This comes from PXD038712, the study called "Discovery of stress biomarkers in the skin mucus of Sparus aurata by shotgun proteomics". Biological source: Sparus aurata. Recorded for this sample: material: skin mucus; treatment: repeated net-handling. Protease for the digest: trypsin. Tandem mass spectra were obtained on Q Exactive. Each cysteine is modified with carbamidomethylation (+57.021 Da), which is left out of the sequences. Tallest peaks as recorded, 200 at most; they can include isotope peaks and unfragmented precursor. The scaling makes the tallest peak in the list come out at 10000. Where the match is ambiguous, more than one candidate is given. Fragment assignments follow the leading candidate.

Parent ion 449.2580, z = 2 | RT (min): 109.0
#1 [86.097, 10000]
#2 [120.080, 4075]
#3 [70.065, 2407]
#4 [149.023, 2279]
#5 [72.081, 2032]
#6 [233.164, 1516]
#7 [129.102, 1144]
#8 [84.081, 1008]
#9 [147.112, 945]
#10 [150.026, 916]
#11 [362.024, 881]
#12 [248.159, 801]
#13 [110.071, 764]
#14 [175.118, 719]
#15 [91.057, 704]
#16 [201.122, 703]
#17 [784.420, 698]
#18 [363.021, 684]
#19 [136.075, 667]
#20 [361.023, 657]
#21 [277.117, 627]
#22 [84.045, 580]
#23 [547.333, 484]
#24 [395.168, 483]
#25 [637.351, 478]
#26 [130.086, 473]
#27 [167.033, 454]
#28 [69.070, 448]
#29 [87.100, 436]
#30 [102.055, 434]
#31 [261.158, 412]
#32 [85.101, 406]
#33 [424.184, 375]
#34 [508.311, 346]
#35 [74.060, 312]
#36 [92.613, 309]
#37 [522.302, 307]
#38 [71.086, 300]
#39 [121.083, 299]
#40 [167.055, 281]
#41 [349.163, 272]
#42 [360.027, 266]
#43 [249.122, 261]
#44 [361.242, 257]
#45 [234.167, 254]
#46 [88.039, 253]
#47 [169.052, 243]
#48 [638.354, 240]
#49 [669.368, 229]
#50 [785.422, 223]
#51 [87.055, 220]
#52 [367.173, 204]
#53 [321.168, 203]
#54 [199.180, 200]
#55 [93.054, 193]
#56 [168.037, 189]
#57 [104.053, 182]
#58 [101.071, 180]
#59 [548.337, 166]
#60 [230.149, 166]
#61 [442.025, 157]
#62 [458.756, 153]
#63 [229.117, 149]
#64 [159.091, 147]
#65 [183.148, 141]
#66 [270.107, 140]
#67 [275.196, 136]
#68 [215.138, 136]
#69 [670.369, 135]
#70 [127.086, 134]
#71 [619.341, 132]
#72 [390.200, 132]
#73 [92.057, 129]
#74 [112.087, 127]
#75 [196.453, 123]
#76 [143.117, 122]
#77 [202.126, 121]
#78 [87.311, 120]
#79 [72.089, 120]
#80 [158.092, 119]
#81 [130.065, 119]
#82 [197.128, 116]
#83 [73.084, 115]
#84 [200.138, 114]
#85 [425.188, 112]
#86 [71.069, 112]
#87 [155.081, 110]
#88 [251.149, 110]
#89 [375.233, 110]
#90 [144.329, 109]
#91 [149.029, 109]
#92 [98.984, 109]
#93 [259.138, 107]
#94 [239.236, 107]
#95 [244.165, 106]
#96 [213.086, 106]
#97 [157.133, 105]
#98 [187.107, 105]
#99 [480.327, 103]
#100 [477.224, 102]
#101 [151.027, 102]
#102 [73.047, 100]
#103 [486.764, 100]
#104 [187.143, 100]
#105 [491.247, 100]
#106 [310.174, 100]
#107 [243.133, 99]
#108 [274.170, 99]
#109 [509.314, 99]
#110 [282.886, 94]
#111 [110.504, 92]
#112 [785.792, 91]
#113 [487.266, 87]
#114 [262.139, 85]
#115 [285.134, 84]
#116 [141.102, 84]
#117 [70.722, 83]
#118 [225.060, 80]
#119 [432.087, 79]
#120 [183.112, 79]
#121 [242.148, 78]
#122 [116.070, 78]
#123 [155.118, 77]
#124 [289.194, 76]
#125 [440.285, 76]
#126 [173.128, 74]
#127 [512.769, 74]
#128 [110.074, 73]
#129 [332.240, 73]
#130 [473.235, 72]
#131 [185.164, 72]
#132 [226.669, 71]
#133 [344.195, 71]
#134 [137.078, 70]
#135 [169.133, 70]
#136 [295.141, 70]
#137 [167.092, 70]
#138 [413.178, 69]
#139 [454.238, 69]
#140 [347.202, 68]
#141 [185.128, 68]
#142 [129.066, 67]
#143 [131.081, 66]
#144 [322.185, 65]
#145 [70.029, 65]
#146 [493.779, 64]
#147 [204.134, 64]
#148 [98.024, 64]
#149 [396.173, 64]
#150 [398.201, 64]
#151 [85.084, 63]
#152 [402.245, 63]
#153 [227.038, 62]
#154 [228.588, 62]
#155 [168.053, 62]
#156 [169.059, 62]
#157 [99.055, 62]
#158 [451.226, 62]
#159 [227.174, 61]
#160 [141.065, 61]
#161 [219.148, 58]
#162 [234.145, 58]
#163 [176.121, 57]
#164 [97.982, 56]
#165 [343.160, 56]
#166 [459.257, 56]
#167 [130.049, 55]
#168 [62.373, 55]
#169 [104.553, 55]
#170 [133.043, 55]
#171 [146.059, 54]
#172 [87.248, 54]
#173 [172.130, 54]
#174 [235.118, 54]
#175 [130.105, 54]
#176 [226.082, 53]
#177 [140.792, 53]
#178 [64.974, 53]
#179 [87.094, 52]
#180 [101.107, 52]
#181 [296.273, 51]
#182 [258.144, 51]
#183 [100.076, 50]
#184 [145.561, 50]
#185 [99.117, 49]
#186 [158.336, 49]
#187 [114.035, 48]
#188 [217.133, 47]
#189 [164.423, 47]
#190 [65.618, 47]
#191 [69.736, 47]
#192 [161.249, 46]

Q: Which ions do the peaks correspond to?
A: 147.11 y1 +K, 248.16 y2 +T, 361.24 y3 +L, 508.31 y4 +F, 637.35 y5 +E, 784.42 y6 +F, 261.16 b2 +IF, 390.20 b3 +E, 129.10 y1-H2O, 130.09 y1-NH3, 230.15 y2-H2O, 619.34 y5-H2O, 310.17 y5-H2O(2+), 233.16 a2, 187.14 int LT-CO, 197.13 int LT-H2O, 215.14 int LT, 249.12 int FE-CO, 277.12 int FE, 424.18 int FEF, 491.25 int EFLT, 74.06 imm T, 84.05 imm E-H2O, 84.08 imm K-NH3, 86.10 imm L/I, 101.11 imm K, 102.06 imm E, 120.08 imm F, 85.08 imm K-NH3 13C, 87.10 imm L/I 13C, 121.08 imm F 13C, 234.17 a2 13C, 425.19 int FEF 13C, 509.31 y4 13C, 638.35 y5 13C, 785.42 y6 13C

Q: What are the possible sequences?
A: IFEFLTK [0.85]; alternatively LFEFLTK [0.10]
Mass alone cannot separate the I and L versions.

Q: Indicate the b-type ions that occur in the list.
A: b2 and b3.

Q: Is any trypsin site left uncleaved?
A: None.

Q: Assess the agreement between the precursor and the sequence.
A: The calculated m/z is 449.2577, so the error is +0.8 ppm.

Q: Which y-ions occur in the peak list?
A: y1, y2, y3, y4, y5 and y6.